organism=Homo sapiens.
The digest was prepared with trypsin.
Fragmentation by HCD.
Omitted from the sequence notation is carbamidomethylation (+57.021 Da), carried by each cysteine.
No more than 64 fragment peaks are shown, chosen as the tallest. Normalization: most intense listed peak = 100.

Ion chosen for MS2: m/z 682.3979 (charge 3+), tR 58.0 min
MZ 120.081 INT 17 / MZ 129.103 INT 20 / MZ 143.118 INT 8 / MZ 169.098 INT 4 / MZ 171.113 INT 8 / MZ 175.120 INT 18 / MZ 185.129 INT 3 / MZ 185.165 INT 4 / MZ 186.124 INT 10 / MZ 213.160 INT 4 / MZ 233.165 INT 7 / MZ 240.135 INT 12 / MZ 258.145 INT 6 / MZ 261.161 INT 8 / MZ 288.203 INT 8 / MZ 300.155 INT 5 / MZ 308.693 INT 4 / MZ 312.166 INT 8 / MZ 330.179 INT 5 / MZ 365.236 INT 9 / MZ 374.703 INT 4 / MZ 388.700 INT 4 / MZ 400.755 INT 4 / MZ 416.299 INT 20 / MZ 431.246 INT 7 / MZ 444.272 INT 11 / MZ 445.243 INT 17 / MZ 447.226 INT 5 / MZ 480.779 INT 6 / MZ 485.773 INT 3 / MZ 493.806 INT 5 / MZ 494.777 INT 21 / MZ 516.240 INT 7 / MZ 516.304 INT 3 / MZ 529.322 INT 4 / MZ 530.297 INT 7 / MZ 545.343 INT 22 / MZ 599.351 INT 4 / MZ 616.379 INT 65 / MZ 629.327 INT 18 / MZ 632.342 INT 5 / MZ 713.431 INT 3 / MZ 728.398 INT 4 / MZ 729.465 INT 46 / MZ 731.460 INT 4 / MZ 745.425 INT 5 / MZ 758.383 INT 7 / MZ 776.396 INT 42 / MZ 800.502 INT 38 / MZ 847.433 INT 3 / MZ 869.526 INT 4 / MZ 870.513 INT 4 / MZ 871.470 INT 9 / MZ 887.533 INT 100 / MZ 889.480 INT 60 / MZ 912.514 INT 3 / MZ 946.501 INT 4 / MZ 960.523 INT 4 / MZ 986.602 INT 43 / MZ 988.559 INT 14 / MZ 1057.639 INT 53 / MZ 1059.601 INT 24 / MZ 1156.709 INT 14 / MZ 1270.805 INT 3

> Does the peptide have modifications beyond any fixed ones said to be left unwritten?
No reportable modification.

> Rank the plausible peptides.
GSGKGELFLVAVSAIAEKLR
ID confidence: 99%

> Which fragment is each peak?
120.081 imm. F
143.118 VA-28 internal
171.113 VA internal
175.120 y1
185.129 AI internal
185.165 LV-28 internal
186.124 GK internal
213.160 LV internal
233.165 LF-28 internal
240.135 EK-18 internal
258.145 EK internal
261.161 LF internal
288.203 y2
300.155 GEL internal
308.693 y5^2+
312.166 b4-18
330.179 b4
365.236 y6^2+
388.700 b8^2+
400.755 y7^2+
416.299 y3
444.272 y8^2+
445.243 b9^2+
447.226 GELF internal
485.773 b10-18^2+
493.806 y9^2+
494.777 b10^2+
516.240 b6
529.322 y10^2+
530.297 b11^2+
545.343 y4
599.351 y5-17
616.379 y5
629.327 b7
729.465 y6
758.383 b8-18
776.396 b8
800.502 y7
869.526 y8-18
870.513 y8-17
871.470 b9-18
887.533 y8
889.480 b9
986.602 y9
1057.639 y10
1156.709 y11

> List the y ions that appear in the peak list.
y1, y2, y3, y4, y5, y6, y7, y8, y9, y10 and y11.

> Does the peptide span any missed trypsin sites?
Yes: after K4 and K18 (2 in all).

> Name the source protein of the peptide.
Interleukin-17 receptor D (IL17RD, Q8NFM7), residues 443 to 462.